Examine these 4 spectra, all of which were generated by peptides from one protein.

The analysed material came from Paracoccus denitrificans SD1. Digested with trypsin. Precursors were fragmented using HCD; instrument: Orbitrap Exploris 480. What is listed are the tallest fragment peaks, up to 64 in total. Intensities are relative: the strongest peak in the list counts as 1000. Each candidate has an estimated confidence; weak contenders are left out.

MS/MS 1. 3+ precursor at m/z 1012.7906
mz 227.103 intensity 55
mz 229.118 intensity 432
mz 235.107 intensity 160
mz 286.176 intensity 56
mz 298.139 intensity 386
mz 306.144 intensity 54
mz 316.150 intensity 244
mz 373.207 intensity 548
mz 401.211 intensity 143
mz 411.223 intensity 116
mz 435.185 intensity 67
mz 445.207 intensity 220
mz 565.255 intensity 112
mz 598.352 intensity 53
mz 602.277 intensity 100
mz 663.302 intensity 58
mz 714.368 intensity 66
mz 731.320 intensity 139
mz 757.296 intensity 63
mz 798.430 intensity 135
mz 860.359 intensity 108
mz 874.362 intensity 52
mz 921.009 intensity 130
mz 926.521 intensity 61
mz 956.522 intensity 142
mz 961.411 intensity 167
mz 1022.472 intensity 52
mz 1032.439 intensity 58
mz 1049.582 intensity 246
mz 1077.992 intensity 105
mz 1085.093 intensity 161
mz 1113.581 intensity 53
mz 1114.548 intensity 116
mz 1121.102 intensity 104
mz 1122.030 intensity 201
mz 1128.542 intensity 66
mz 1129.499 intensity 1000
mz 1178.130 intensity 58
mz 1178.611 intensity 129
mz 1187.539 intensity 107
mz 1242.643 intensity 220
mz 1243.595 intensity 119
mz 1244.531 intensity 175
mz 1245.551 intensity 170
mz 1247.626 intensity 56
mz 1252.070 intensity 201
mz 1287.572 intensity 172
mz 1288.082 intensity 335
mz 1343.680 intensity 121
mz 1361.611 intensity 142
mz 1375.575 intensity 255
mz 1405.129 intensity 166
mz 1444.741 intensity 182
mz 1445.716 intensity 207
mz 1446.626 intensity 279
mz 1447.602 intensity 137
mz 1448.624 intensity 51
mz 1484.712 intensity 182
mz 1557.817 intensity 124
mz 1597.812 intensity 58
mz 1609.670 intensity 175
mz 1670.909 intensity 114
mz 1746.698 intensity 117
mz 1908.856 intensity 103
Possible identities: {"DISFAEMAQLALHYAMDPATEENDPEK": 0.99}
Ions assigned:
227.103 → internal PE
229.118 → b2
235.107 → internal SF
298.139 → b3-H2O
306.144 → internal SFA
316.150 → b3
373.207 → y3
435.185 → internal SFAE
445.207 → b4-H2O
565.255 → y10++
602.277 → y5
663.302 → b6
731.320 → y6
860.359 → y7
961.411 → y8
1022.472 → y18++
1032.439 → y9
1077.992 → y19-NH3++
1122.030 → y20++
1129.499 → y10
1187.539 → y21++
1244.531 → y11
1252.070 → y22++
1287.572 → y23++
1288.082 → y23++ iso1
1375.575 → y12
1446.626 → y13
1609.670 → y14

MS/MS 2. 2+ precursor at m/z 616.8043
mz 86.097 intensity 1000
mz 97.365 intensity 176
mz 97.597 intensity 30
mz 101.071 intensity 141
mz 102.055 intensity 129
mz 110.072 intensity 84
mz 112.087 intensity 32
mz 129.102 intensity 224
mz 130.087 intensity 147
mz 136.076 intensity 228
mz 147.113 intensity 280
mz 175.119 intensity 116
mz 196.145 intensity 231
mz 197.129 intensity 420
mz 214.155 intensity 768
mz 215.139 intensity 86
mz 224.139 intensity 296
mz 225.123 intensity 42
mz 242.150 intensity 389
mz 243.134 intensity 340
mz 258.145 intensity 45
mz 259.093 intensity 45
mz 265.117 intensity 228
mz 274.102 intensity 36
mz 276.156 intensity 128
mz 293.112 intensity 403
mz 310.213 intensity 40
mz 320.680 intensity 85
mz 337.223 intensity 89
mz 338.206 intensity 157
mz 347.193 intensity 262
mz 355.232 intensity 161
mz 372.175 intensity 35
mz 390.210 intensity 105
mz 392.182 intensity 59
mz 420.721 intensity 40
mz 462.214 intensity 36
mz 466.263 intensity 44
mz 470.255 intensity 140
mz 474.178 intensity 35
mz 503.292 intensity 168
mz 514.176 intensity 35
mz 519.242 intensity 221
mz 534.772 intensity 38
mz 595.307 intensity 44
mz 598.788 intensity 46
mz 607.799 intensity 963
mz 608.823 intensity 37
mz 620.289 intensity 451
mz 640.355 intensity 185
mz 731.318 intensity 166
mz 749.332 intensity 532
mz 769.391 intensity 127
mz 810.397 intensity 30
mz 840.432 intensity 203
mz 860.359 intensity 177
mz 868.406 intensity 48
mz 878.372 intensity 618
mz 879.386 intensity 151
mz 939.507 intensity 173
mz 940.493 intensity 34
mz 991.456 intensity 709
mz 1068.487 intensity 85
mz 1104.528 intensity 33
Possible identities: {"QLLEETGDAEK": 0.99}
Ions assigned:
86.097 → Imm-L/I
101.071 → a1
102.055 → Imm-E
129.102 → y1-H2O
130.087 → y1-NH3
147.113 → y1
214.155 → a2
215.139 → internal LE-CO
224.139 → b2-H2O
225.123 → b2-NH3
242.150 → b2
243.134 → internal LE
258.145 → y2-H2O
259.093 → internal EE
274.102 → internal TGD
276.156 → y2
337.223 → b3-H2O
338.206 → b3-NH3
347.193 → y3
355.232 → b3
372.175 → internal LEE
462.214 → y4
466.263 → b4-H2O
519.242 → y5
595.307 → b5-H2O
607.799 → precursor-H2O++
620.289 → y6
731.318 → y7-H2O
749.332 → y7
860.359 → y8-H2O
868.406 → b8-H2O
878.372 → y8
991.456 → y9
1068.487 → b10-H2O
Probably co-isolated: YEVAEHLASGR [z=2] - y1 175.119, b2 293.112, y4 390.210, b3 392.182, y5 503.292, y6 640.355, y7 769.391, y8 840.432

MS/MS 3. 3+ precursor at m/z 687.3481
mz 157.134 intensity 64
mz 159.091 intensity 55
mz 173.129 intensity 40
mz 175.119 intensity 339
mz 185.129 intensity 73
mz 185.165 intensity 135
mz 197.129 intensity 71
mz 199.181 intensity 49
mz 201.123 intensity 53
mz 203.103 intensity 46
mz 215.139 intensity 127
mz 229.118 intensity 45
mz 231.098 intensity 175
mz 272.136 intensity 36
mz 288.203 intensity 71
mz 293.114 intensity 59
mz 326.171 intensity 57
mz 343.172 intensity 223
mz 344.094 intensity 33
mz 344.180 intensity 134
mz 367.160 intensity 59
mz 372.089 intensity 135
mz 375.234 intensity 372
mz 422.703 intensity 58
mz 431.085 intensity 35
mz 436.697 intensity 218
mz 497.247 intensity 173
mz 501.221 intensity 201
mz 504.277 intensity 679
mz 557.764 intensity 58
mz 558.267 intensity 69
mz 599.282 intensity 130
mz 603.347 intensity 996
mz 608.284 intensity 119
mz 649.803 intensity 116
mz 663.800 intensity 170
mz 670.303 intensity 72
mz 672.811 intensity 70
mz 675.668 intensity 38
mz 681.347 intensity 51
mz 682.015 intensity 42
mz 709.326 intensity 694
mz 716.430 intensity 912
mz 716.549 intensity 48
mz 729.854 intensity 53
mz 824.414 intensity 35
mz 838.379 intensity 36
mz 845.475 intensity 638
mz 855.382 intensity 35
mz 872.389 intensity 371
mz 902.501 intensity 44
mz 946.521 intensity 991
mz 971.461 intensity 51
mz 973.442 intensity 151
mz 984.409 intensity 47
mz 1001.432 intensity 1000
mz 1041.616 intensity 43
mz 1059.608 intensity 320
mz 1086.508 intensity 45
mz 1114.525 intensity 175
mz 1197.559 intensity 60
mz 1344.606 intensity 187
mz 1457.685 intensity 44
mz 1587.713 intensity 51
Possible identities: {"DRAPGPDYELTELVESIR": 0.99}
Ions assigned:
173.129 → internal SI-CO
175.119 → y1
197.129 → internal LT-H2O
201.123 → internal SI
203.103 → internal TE-CO
215.139 → internal LT
229.118 → internal VE
231.098 → internal TE
272.136 → b2
288.203 → y2
293.114 → internal YE
326.171 → internal ELT-H2O
343.172 → b3
344.180 → internal ELT
367.160 → internal PGPD
375.234 → y3
436.697 → b8++
497.247 → b5
501.221 → b9++
504.277 → y4
557.764 → b10++
558.267 → b10++ iso1
599.282 → b11-H2O++
603.347 → y5
608.284 → b11++
663.800 → b12-H2O++
672.811 → b12++
681.347 → precursor-H2O+++
709.326 → b7
716.430 → y6
845.475 → y7
872.389 → b8
946.521 → y8
973.442 → a9
984.409 → b9-NH3
1001.432 → b9
1059.608 → y9
1114.525 → b10
1197.559 → b11-H2O
1344.606 → b12
1457.685 → b13

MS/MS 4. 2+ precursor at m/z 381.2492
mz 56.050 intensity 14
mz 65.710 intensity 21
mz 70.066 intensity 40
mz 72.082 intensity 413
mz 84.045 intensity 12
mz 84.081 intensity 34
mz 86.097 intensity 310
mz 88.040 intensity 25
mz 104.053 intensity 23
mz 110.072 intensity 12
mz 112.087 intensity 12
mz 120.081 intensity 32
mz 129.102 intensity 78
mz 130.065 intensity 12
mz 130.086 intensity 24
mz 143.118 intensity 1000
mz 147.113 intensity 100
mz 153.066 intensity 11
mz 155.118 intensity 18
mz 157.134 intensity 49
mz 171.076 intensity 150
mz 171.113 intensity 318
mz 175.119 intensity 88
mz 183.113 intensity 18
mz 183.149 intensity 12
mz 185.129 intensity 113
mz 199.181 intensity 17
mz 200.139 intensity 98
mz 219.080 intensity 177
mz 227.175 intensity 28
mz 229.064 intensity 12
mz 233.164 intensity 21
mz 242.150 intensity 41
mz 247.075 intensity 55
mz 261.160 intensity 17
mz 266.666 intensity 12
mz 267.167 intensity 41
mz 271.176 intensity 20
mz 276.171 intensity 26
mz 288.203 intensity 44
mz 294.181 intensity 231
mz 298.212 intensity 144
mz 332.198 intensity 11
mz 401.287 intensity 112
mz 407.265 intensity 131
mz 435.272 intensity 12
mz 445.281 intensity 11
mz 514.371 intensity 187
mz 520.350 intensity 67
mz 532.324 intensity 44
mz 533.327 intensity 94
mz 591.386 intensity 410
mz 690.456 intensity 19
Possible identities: {"AVAILFK": 0.99}
Ions assigned:
72.082 → Imm-V
84.081 → Imm-K-NH3
86.097 → Imm-L/I
120.081 → Imm-F
129.102 → y1-H2O
130.086 → y1-NH3
143.118 → a2
147.113 → y1
157.134 → internal AI-CO
171.113 → b2
185.129 → internal AI
199.181 → internal IL-CO
227.175 → internal IL
233.164 → internal LF-CO
242.150 → b3
261.160 → internal LF
276.171 → y2-H2O
294.181 → y2
298.212 → internal AIL
407.265 → y3
445.281 → internal AILF
520.350 → y4
591.386 → y5
690.456 → y6

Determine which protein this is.
Replication protein, putative (Pden_2912, A1B652).

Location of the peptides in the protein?
DRAPGPDYELTELVESIR (96-113), QLLEETGDAEK (145-155), DISFAEMAQLALHYAMDPATEENDPEK (186-212), AVAILFK (213-219).

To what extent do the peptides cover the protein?
Sequence coverage is 17% (63 of 369 residues).